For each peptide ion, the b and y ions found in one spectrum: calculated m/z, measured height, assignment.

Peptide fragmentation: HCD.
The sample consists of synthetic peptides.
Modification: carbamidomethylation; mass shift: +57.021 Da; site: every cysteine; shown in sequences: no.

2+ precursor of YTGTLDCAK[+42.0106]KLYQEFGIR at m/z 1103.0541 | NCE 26
175.12   0.32 (y1)
345.22   0.31 (y3)
492.29   0.42 (y4)
621.34   0.16 (y5)
651.30   0.39 (b6)
749.39   0.37 (y6)
777.91   0.52 (y12++)
835.42   0.36 (y13++)
891.96   0.19 (y14++)
912.46   0.83 (y7)
971.00   0.96 (y16++)
1021.52   0.14 (y17++)
1025.54   0.87 (y8)
1052.47   0.11 (b9)
1153.64   1.00 (y9)
1180.57   0.15 (b10)
1293.65   0.40 (b11)
1323.74   0.58 (y10)
1394.78   0.13 (y11)
1554.81   0.42 (y12)
1669.84   0.34 (y13)

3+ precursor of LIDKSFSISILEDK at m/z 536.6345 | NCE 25
147.11   0.05 (y1)
227.18   0.15 (b2)
252.64   0.02 (y4++)
262.14   0.13 (y2)
309.18   0.04 (y5++)
352.69   0.11 (y6++)
391.18   0.12 (y3)
396.22   0.05 (b7++)
409.24   0.04 (y7++)
452.75   0.03 (y8++)
496.28   0.06 (b9++)
504.27   0.54 (y4)
617.35   0.31 (y5)
633.85   0.03 (y11++)
691.36   0.70 (y12++)
704.38   1.00 (y6)
747.91   0.23 (y13++)
791.43   0.42 (b7)
817.47   0.09 (y7)
904.50   0.18 (y8)
991.55   0.09 (b9)
1051.57   0.03 (y9)
1104.63   0.01 (b10)
1138.60   0.06 (y10)

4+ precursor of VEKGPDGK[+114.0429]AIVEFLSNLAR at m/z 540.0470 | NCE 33
175.12   0.06 (y1)
229.12   0.20 (b2)
246.16   0.09 (y2)
359.24   0.11 (y3)
473.28   0.22 (y4)
498.76   0.03 (b9++)
555.30   0.09 (b10++)
560.32   1.00 (y5)
604.84   0.07 (b11++)
626.31   0.06 (b6)
669.36   0.13 (b12++)
673.40   0.27 (y6)
742.89   0.07 (b13++)
820.47   0.14 (y7)
925.47   0.05 (b8)
949.51   0.09 (y8)
996.51   0.06 (b9)
1109.59   0.08 (b10)

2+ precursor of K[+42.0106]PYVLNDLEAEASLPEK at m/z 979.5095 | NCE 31
147.11   0.11 (y1)
268.17   0.22 (b2)
276.16   0.08 (y2)
373.21   1.00 (y3)
431.23   0.74 (b3)
486.29   0.15 (y4)
530.30   0.38 (b4)
557.79   0.09 (b9++)
573.32   0.12 (y5)
593.31   0.03 (b10++)
643.38   0.11 (b5)
644.36   0.17 (y6)
657.83   0.03 (b11++)
757.42   0.03 (b6)
773.40   0.07 (y7)
844.44   0.15 (y8)
872.45   0.11 (b7)
894.46   0.11 (y16++)
973.48   0.10 (y9)
985.54   0.03 (b8)
1086.57   0.12 (y10)
1114.58   0.08 (b9)
1185.61   0.06 (b10)
1201.59   0.13 (y11)
1314.66   0.03 (b11)
1315.64   0.33 (y12)
1428.72   0.40 (y13)
1527.79   0.11 (y14)
1690.85   0.10 (y15)

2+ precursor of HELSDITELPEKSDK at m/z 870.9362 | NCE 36
147.11   0.07 (y1)
262.14   0.06 (y2)
267.11   1.00 (b2)
349.17   0.27 (y3)
380.19   0.16 (b3)
467.22   0.05 (b4)
477.27   0.20 (y4)
582.25   0.30 (b5)
606.31   0.05 (y5)
695.34   0.14 (b6)
703.36   0.90 (y6)
796.38   0.05 (b7)
816.45   0.19 (y7)
925.43   0.21 (b8)
945.49   0.06 (y8)
1038.51   0.14 (b9)
1046.54   0.13 (y9)
1159.62   0.09 (y10)
1264.61   0.02 (b11)
1274.65   0.05 (y11)
1361.68   0.10 (y12)
1474.76   0.10 (y13)

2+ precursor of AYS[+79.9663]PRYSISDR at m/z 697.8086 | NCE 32
175.12   0.42 (y1)
377.18   0.03 (y3)
490.26   0.02 (y4)
497.26   1.00 (y8++)
577.29   0.05 (y5)
580.76   0.01 (y9++)
740.36   0.13 (y6)

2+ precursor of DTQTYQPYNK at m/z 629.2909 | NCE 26
147.11   0.06 (y1)
217.08   0.13 (b2)
261.16   0.14 (y2)
345.14   0.08 (b3)
424.22   0.04 (y3)
446.19   0.18 (b4)
521.27   1.00 (y4)
571.78   0.02 (y9++)
609.25   0.05 (b5)
649.33   0.16 (y5)
737.31   0.05 (b6)
812.39   0.30 (y6)
913.44   0.45 (y7)
1041.50   0.10 (y8)

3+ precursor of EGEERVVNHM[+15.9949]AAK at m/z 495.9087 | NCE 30
147.11   0.34 (y1)
218.15   0.05 (y2)
289.19   0.03 (y3)
344.17   0.05 (y6++)
393.70   0.07 (y7++)
436.22   0.07 (y4)
443.23   0.05 (y8++)
525.75   0.15 (b9++)
573.28   0.25 (y5)
599.27   0.26 (b10++)
601.26   1.00 (b5)
634.79   0.18 (b11++)
670.31   0.28 (b12++)
678.84   0.05 (y12++)
687.32   0.26 (y6)
700.33   0.64 (b6)
786.39   0.18 (y7)
799.39   0.15 (b7)
913.44   0.10 (b8)

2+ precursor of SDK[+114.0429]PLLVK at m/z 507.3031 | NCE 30
147.11   0.48 (y1)
203.07   0.11 (b2)
246.18   0.23 (y2)
359.27   0.13 (y3)
406.27   0.36 (y6++)
445.20   0.38 (b3)
472.35   0.04 (y4)
569.40   1.00 (y5)
655.34   0.06 (b5)
768.43   0.12 (b6)
811.54   0.15 (y6)
867.49   0.08 (b7)